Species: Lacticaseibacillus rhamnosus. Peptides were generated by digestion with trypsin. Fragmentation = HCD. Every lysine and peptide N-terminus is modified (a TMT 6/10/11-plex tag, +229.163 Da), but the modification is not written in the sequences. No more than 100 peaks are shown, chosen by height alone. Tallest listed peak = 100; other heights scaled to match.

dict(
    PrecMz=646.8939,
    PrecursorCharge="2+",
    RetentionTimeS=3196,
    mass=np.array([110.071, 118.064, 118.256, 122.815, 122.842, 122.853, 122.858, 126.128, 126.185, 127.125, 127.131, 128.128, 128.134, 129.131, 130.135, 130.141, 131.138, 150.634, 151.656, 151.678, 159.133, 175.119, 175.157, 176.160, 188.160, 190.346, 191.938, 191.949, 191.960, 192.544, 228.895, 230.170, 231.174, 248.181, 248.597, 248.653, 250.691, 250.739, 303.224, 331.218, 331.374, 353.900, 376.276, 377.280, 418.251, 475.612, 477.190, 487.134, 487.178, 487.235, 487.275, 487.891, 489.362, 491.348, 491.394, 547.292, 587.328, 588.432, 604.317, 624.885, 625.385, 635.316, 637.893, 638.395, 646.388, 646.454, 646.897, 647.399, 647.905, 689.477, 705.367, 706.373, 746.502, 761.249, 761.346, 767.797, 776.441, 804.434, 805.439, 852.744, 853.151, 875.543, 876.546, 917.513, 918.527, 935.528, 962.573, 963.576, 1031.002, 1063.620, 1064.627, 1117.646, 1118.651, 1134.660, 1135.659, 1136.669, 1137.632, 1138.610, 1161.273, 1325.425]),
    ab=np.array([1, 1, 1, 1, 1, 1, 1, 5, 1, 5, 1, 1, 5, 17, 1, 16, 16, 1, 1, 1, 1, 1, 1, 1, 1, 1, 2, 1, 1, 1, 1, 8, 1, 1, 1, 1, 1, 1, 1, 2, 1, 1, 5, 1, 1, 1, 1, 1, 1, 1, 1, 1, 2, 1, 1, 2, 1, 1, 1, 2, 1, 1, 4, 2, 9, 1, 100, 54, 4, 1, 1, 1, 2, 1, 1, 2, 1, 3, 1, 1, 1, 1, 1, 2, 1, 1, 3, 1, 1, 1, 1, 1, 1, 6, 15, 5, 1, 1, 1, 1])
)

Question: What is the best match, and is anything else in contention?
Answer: TSEGTVIK (confidence 0.99)

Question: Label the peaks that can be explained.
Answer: 126.128 reporter ion, 127.125 reporter ion, 127.131 reporter ion, 128.128 reporter ion, 128.134 reporter ion, 129.131 reporter ion, 130.135 reporter ion, 130.141 reporter ion, 131.138 reporter ion, 230.170 cleaved tag, 231.174 cleaved tag+i, 303.224 a1, 331.218 b1, 376.276 y1, 377.280 y1+i, 418.251 b2, 489.362 y2, 547.292 b3, 588.432 y3, 604.317 b4, 637.893 precursor-H2O²⁺, 638.395 precursor-H2O²⁺+i, 646.897 precursor²⁺, 647.399 precursor²⁺+i, 647.905 precursor²⁺+2i, 689.477 y4, 705.367 b5, 706.373 b5+i, 746.502 y5, 776.441 a6, 804.434 b6, 805.439 b6+i, 875.543 y6, 876.546 y6+i, 917.513 b7, 962.573 y7, 963.576 y7+i

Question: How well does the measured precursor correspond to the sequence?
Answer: Calculation gives m/z 646.8949, hence an error of -1.6 ppm.

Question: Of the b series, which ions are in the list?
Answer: b1, b2, b3, b4, b5, b6 and b7.